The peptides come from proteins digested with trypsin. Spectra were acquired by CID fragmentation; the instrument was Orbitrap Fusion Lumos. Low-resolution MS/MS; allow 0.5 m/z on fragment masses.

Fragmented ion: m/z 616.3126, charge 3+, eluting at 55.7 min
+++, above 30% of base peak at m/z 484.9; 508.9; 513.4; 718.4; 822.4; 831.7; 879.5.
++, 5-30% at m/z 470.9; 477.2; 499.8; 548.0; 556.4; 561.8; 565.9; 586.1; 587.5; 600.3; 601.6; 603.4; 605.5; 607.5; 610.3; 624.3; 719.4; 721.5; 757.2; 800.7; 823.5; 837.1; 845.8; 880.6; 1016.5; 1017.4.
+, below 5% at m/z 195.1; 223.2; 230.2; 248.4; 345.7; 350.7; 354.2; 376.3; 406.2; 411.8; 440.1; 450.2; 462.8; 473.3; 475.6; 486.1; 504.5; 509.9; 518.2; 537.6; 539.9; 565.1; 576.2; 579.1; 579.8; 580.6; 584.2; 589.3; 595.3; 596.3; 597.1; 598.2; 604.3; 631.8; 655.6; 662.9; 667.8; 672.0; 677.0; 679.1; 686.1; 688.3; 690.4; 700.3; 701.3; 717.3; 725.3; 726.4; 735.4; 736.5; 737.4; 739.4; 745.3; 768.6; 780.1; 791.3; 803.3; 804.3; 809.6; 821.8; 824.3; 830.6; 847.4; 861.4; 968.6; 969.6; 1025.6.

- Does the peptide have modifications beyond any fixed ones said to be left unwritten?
  Yes, it has a TMT 6/10/11-plex tag on the N-terminus, carbamidomethylation on C2 and carbamidomethylation on C13.

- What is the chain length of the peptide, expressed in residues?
  Peptide length = 14 residues.

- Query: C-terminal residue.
  R, that is, arginine.

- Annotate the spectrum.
  y3 at 406.2, y7++ at 411.8, y4 at 477.2, b6++ at 484.9, y9-H2O++ at 499.8, y9++ at 508.9, b7++ at 513.4, b3 at 605.5, y5 at 624.3, b4 at 718.4, b4 isotope at 719.4, b11++ at 721.5, y6 at 725.3, y6 isotope at 726.4, y7 at 822.4, y7 isotope at 823.5, b5 at 831.7, y8 at 879.5, y8 isotope at 880.6, b6 at 968.6, b6 isotope at 969.6, y9 at 1016.5, y9 isotope at 1017.4, b7 at 1025.6

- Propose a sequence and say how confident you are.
  [TMT6plex]-QC[Carbamidomethyl]SILHGPTFAAC[Carbamidomethyl]R
Assignment confidence: firm, 99%

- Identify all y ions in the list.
  y3, y4, y5, y6, y7, y8 and y9.

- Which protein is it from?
  Mucin-5B (MUC5B, Q9HC84), residues 1084 to 1097.

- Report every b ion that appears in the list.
  b3, b4, b5, b6, b7 and b11.

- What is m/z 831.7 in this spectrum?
  m/z 831.7, ion b5, the first 5 residues (QCSIL), charge 1+.